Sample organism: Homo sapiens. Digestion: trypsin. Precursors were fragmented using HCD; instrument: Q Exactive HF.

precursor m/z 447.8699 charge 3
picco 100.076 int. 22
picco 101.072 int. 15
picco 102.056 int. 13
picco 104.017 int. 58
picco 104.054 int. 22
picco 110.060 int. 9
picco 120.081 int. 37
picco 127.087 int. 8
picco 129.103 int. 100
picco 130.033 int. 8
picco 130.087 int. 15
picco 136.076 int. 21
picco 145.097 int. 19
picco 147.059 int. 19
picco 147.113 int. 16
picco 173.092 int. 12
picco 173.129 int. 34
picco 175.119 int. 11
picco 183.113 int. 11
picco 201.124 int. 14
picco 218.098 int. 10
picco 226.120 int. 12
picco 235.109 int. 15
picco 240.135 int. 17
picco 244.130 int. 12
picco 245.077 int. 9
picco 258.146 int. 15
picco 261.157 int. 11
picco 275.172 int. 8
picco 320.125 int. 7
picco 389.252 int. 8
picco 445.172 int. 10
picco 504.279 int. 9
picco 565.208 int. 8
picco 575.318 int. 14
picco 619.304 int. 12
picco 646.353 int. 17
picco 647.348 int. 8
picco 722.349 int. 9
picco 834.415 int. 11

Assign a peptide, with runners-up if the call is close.
C(pam)ADFGMAADKNK, confident, 99%

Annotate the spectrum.
104.054 [immonium M]; 120.081 [immonium F]; 129.103 [y1-H2O]; 130.087 [y1-NH3]; 147.059 [a1]; 147.113 [y1]; 218.098 [a2]; 244.130 [y2-NH3]; 261.157 [y2]; 320.125 [DFG internal]; 389.252 [y3]; 504.279 [y4]; 565.208 [b5]; 575.318 [y5]; 646.353 [y6]; 834.415 [y8]

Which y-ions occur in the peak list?
y1, y2, y3, y4, y5, y6 and y8.

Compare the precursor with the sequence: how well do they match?
m/z (calc) = 447.8690; error = +1.9 ppm.

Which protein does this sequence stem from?
Propionyl-CoA carboxylase beta chain, mitochondrial (PCCB, P05166), residues 90 to 101.

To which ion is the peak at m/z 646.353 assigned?
m/z 646.353 represents y6, namely the last 6 residues (AADKNK), charge 1+.